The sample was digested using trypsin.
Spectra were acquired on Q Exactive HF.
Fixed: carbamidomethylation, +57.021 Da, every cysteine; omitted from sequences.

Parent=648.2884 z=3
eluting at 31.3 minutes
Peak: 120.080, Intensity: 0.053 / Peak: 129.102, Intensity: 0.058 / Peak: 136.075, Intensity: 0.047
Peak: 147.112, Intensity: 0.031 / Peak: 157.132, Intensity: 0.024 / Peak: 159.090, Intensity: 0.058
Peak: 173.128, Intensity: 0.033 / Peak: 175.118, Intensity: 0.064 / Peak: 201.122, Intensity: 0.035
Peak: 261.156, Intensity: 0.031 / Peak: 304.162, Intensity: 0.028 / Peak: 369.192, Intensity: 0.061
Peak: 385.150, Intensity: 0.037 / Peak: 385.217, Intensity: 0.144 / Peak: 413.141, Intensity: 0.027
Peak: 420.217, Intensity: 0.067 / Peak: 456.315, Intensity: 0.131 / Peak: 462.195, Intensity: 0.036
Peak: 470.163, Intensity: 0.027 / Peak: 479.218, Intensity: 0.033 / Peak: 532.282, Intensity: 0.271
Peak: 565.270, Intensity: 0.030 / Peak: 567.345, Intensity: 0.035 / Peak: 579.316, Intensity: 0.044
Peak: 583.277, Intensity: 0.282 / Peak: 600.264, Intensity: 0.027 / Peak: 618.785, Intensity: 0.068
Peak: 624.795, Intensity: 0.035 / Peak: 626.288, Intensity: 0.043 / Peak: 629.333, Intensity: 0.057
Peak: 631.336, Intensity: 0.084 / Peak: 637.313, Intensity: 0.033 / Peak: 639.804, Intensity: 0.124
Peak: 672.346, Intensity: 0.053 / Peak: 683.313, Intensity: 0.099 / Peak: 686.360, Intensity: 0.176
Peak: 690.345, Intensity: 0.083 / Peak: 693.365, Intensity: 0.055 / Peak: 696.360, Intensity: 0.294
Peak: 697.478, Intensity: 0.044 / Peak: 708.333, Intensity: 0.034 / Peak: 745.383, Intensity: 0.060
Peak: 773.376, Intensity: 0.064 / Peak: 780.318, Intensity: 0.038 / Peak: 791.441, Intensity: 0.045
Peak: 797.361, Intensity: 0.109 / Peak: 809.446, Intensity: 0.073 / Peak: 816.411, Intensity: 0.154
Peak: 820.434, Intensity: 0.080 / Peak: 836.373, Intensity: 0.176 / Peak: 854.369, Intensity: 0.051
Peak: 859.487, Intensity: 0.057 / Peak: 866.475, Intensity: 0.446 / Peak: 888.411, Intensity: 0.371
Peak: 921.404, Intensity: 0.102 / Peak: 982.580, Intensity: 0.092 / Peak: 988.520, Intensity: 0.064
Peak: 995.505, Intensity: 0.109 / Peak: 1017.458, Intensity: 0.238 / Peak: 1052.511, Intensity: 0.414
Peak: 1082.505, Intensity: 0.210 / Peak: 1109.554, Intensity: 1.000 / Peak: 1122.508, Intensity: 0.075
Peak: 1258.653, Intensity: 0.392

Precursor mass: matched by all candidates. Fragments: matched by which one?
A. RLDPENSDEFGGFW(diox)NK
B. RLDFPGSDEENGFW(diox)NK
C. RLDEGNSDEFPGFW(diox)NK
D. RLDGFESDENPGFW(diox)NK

B fits best. Matched b and y ions per candidate: 6 for A, 12 for B, 6 for C and 6 for D.

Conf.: very likely, 90%
Matched peaks:
ion	m/z
y1	147.112
y2	261.156
y3	479.218
y4	626.288
y5	683.313
y6	797.361
b3	385.217
b4	532.282
b5	629.333
b6	686.360
b7	773.376
b8	888.411
b9	1017.458
y1-H2O	129.102
y3-NH3	462.195
y6-NH3	780.318
imm(F)	120.080
imm(W)	159.090